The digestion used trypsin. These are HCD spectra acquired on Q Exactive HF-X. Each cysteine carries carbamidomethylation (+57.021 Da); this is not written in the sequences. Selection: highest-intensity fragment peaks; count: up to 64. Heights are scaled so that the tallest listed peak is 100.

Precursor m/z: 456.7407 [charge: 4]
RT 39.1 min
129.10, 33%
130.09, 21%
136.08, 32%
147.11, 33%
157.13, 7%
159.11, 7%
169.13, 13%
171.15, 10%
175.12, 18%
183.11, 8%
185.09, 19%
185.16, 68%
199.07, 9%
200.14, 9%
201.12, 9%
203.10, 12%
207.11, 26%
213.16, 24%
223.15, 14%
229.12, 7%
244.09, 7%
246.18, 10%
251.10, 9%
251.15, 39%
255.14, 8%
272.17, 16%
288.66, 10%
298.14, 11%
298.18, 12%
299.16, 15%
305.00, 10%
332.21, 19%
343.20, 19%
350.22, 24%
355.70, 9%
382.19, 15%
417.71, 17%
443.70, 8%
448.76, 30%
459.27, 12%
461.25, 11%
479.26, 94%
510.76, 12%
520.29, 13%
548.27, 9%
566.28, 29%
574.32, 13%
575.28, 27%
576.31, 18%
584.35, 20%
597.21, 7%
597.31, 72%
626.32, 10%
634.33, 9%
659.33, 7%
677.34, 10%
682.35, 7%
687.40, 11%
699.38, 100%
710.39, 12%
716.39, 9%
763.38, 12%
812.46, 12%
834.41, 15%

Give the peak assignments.
* 147.11 = y1
* 246.18 = y2
* 626.32 = y5
* 763.38 = y6
* 382.19 = y6²⁺
* 834.41 = y7
* 417.71 = y7²⁺
* 510.76 = y9²⁺
* 575.28 = y10²⁺
* 251.15 = b2
* 350.22 = b3
* 479.26 = b4
* 576.31 = b5
* 288.66 = b5²⁺
* 129.10 = y1-H2O
* 130.09 = y1-NH3
* 566.28 = y10-H2O²⁺
* 332.21 = b3-H2O
* 461.25 = b4-H2O
* 223.15 = a2

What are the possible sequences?
HLVEPVESVAHDQHVK
ID confidence: 99%

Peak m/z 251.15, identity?
m/z 251.15 represents b2, namely the first 2 residues (HL), charge 1+.

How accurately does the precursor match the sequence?
The m/z should be 456.7404 in theory, so the error is +0.6 ppm.

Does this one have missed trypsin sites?
No.